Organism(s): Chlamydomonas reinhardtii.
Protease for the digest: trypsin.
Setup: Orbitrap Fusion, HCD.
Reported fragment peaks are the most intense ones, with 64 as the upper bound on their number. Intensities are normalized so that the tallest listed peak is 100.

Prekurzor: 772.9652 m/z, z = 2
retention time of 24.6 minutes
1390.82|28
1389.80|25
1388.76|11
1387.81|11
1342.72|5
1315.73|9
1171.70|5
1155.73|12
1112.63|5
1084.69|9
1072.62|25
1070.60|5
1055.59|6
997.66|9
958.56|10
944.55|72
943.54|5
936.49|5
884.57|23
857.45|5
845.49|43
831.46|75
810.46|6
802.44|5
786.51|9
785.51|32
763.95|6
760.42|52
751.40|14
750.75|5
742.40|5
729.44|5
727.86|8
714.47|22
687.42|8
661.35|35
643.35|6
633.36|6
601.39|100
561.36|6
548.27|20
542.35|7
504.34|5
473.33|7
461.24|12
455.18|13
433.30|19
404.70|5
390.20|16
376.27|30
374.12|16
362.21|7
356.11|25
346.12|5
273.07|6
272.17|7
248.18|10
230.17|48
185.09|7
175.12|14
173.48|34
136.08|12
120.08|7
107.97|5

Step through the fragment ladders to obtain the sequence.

The precursor has m/z 772.9652 and charge 2+, which gives a neutral mass of 1543.916 Da.

Take water plus a proton (19.018) as the start and read the y series from the C-terminus:
y1 376.27: +357.25 = K(+229.16)
y2 433.30: +57.03 = G
y3 504.34: +71.04 = A
y4 601.39: +97.05 = P
y5 714.47: +113.08 = L/I
y6 785.51: +71.04 = A
y7 884.57: +99.06 = V
y8 997.66: +113.09 = L/I
y9 1084.69: +87.03 = S
y10 1155.73: +71.04 = A
Step from the final y ion to the whole peptide (MH+): 389.19 = C(+57.02) with the terminal +229.16

Start at 1.007 (a proton) and follow the b series from the N-terminus:
b1 390.20: +389.19 = C(+57.02) with the terminal +229.16
b2 461.24: +71.04 = A
b3 548.27: +87.03 = S
b4 661.35: +113.08 = L/I
b5 760.42: +99.07 = V
b6 831.46: +71.04 = A
b7 944.55: +113.09 = L/I
b9 1112.63: +168.08 = a gap that may be A + P (this step gives no order)
Last b ion to MH+ minus water: 414.28 = a gap that may be G + K(+229.16) (this step gives no order)

Record: peptide [TMT6plex]-C[Carbamidomethyl]ASLVALPAGK[TMT6plex], matched; mass 1543.916 Da, calculated. Telling L from I takes more than these masses.

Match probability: 99%
Annotation:
mz,ion
230.17,tag ion
362.21,a1
376.27,y1
390.20,b1
433.30,y2
461.24,b2
504.34,y3
548.27,b3
601.39,y4
633.36,a4
643.35,b4-H2O
661.35,b4
714.47,y5
742.40,b5-H2O
760.42,b5
763.95,p-H2O^2
785.51,y6
831.46,b6
884.57,y7
944.55,b7
997.66,y8
1084.69,y9
1112.63,b9
1155.73,y10